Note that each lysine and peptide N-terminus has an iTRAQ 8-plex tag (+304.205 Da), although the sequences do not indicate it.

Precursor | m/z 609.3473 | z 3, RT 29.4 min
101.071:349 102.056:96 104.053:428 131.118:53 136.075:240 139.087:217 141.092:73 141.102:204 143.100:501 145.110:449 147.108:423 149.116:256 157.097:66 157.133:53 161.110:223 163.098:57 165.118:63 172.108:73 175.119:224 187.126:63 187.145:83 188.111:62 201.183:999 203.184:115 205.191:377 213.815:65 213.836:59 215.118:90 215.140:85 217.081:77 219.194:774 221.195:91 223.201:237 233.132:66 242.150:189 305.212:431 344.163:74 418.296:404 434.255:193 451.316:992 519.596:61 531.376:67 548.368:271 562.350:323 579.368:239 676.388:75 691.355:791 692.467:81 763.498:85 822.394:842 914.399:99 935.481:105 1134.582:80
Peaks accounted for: 451.32 (y(1)+) | 822.39 (b(5)+) | 691.36 (b(4)+) | 305.21 (tag ion) | 104.05 (Imm-M) | 101.07 (Imm-Q) | 562.35 (y(2)-NH3+) | 579.37 (y(2)+) | 434.26 (b(1)+) | 935.48 (b(6)+) | 102.06 (Imm-E) | 763.50 (y(4)+) | 692.47 (y(3)+) | 1134.58 (b(8)+)
Leading candidate: EAADMLQALQK [99%]
Formula: C65[13C]14H136N20[15N]2O24S | Calculated monoisotopic mass: 1825.0229 Da | Precursor mass error: -1.5 ppm | Share of listed intensity explained: 40% | Bonds covered: 8 of 10 | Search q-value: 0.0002 | Source protein: Dynamin-1-like protein (DNM1L, A0A3Q1GT71)

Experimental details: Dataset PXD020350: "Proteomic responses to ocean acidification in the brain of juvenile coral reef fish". Species: Acanthochromis polyacanthus. Experimental condition: material: whole brain; time: juvenile, 5 weeks old; extract: protein, tryptic peptides, SCX fractionated; mixed channels: control and elevated CO2 (short-term, long-term, inter-generational) for sensitive and tolerant parental phenotypes. Protein cleavage by trypsin. Spectra were acquired on Q Exactive HF.